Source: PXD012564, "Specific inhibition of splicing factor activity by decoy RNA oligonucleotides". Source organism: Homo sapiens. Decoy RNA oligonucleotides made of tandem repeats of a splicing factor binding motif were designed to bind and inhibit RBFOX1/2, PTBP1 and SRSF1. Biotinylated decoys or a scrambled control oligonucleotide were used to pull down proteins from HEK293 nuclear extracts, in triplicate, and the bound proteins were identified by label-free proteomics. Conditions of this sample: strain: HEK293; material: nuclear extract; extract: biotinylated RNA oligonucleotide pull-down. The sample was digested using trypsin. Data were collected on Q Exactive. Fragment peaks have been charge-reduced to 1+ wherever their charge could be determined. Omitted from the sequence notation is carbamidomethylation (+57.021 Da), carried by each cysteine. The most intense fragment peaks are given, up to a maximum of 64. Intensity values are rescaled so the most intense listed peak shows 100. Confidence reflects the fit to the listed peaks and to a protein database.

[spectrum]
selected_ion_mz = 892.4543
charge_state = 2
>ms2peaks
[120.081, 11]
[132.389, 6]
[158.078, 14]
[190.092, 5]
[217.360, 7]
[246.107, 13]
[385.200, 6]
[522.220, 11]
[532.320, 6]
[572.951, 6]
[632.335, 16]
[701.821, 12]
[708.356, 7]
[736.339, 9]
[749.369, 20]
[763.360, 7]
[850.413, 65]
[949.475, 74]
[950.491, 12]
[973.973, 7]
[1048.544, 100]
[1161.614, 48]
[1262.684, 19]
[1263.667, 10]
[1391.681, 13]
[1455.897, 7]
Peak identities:
| m/z | ion |
|---|---|
| 749.369 | y7 |
| 850.413 | y8 +T |
| 949.475 | y9 +V |
| 1048.544 | y10 +V |
| 1161.614 | y11 +L |
| 1262.684 | y12 +T |
| 246.107 | b3 +STG |
| 522.220 | b5 +FE |
| 736.339 | b7 +TL |
| 708.356 | a7 |
| 120.081 | immonium F |
Rank 1: STGFETLVVTSEDGITK, probability 90%
Modified residues: none; Elemental formula: C77H126N18O30; Calculated mass: 1782.8887 Da; Matched intensity: 74%; Cleavages seen: 7 of 16; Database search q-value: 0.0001; Taxon: Homo sapiens; Residues the ladder does not order: S1-G3, F4-E5, S11-K17